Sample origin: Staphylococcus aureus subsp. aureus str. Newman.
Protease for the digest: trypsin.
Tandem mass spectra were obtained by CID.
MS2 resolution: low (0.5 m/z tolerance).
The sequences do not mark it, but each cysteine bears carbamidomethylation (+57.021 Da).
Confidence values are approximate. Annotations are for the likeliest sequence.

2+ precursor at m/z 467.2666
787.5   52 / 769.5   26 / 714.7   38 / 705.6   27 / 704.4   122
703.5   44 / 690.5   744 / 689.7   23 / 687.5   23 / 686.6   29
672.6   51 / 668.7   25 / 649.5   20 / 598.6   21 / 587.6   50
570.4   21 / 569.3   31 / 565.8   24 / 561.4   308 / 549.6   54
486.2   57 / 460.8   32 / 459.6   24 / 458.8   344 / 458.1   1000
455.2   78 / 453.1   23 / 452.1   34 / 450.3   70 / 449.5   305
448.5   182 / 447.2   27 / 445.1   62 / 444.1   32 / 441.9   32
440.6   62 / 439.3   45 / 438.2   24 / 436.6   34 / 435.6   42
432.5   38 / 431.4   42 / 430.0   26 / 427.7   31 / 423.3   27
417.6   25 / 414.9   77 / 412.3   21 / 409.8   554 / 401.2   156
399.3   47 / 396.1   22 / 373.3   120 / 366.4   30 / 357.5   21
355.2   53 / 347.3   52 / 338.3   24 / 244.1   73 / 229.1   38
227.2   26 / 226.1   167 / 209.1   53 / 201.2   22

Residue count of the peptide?
8 residues in total.

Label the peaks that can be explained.
458.1	precursor-H2O²⁺
690.5	y6
409.8	y7²⁺
561.4	y5
448.5	y4
226.1	b2-H2O
373.3	b3
244.1	b2
486.2	b4
355.2	b3-H2O
347.3	y3
787.5	b7
672.6	y6-H2O
569.3	b5-H2O
769.5	b7-H2O

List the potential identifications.
DKEITSLK (very strong)

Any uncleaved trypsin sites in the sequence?
Yes, 1; the enzyme did not cut after K2.

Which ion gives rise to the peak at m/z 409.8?
m/z 409.8 is labelled y7²⁺, which refers to the last 7 residues (KEITSLK), charge 2+.

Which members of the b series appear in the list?
b2, b3, b4 and b7.